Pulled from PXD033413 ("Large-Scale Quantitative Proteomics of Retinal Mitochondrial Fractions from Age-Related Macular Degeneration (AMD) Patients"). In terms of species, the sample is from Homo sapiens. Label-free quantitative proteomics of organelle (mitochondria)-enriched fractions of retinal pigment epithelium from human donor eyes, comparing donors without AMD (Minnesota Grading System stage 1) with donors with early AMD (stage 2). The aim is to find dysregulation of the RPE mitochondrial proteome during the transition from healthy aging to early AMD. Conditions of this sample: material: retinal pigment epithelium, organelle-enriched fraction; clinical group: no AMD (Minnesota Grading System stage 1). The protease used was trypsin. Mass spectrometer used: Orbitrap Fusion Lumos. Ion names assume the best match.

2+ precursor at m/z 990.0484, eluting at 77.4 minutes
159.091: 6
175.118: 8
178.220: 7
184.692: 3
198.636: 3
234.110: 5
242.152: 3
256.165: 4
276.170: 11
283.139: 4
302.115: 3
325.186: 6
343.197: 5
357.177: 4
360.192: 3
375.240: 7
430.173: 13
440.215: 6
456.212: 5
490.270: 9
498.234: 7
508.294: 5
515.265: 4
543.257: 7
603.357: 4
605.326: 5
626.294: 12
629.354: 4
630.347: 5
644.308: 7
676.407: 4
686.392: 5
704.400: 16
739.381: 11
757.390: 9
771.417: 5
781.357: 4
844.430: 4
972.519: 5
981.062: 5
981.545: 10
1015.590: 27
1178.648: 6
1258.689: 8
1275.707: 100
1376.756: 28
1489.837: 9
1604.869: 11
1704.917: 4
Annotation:
175.118: y1
1015.590: y9
508.294: y9++
1178.648: y10
1376.756: y12
1489.837: y13
1604.869: y14
276.170: b2
375.240: b3
490.270: b4
603.357: b5
704.400: b6
1275.707: b11
686.392: b6-H2O
1258.689: b11-NH3
629.354: b11-H2O++
676.407: a6
981.062: precursor-H2O++
981.545: precursor-NH3++
343.197: internal KVD
First choice: FKVDLTPYPTISSINKR (almost certain, 99%)
Mods: none | Chemical formula: C91H147N23O26 | Calculated monoisotopic mass: 1978.0888 Da | Precursor mass error: -3.3 ppm | Bond coverage: 9 of 16 | Protein: Maleylacetoacetate isomerase (GSTZ1, O43708) | Location: 176-192 | Observed mass: 1978.082 Da | Order not fixed by the main ion series: F1-K2, P9-I11, S12-K16